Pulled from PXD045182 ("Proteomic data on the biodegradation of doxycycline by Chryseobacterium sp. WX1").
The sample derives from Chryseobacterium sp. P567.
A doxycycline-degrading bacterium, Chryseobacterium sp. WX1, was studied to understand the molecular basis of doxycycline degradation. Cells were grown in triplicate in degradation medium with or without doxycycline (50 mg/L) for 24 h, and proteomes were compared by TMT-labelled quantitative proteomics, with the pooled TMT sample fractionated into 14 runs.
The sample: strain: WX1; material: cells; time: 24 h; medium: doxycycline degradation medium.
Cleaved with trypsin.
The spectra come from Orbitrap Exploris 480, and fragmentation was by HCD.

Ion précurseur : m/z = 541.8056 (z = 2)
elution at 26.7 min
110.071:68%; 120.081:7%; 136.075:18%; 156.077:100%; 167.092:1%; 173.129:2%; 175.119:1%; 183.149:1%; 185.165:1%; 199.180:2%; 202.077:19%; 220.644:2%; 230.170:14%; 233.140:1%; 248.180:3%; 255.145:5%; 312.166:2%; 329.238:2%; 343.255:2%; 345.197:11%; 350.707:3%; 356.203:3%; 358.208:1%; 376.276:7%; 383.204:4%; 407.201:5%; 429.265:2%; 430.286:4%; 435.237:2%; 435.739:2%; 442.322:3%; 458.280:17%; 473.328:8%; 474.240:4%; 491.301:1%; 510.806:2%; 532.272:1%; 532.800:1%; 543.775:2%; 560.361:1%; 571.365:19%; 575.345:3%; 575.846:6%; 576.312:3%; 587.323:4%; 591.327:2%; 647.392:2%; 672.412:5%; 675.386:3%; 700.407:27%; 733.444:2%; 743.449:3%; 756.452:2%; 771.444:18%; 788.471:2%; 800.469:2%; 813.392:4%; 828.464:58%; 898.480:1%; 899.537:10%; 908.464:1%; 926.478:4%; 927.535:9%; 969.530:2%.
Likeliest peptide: [TMT6plex]-DLLEAGVH - very strong, 99%
Modified residues: a TMT 6/10/11-plex tag on the N-terminus | Chemical formula: C45[13C]4H80N11[15N]O15 | Precursor mass error: -0.4 ppm | Intensity explained: 71% | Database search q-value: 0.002 | Neutral mass: 1081.597 Da | Order not fixed by the main ion series: none
Explained peaks: 156.077 = y(1) | 255.145 = y(2) | 312.166 = y(3) | 383.204 = y(4) | 345.197 = b(1) | 458.280 = b(2) | 571.365 = b(3) | 700.407 = b(4) | 771.444 = b(5) | 828.464 = b(6) | 927.535 = b(7) | 430.286 = a(2) | 672.412 = a(4) | 743.449 = a(5) | 800.469 = a(6) | 899.537 = a(7) | 532.800 = prec-H2O 2+ | 110.071 = imm. H | 230.170 = cleaved tag